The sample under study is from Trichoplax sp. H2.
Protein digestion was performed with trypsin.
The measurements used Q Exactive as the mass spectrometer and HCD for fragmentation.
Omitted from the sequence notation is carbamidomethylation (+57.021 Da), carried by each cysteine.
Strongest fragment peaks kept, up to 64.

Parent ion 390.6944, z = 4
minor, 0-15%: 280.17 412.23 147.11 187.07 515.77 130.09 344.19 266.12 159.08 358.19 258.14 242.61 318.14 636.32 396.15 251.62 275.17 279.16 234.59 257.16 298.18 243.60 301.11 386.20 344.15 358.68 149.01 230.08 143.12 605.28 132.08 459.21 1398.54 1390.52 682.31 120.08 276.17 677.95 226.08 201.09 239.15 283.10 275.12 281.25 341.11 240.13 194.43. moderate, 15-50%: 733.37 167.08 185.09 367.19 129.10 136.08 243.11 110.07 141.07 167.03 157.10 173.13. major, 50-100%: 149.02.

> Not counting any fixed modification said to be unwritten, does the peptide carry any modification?
No.

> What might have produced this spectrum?
ADNQTPSIPSHHQK
How sure: confident

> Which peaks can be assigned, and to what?
y6	733.37
y6²⁺	367.19
y1-H2O	129.10
H immonium	110.07
y3	412.23
y1	147.11
b2	187.07
y9²⁺	515.77
y1-NH3	130.09
y9³⁺	344.19
a2	159.08
y6-H2O²⁺	358.19
y2-NH3	258.14
y5	636.32
y2	275.17
y2-H2O	257.16
b3	301.11
y6-NH3²⁺	358.68
internal PSHH	459.21
b3-H2O	283.10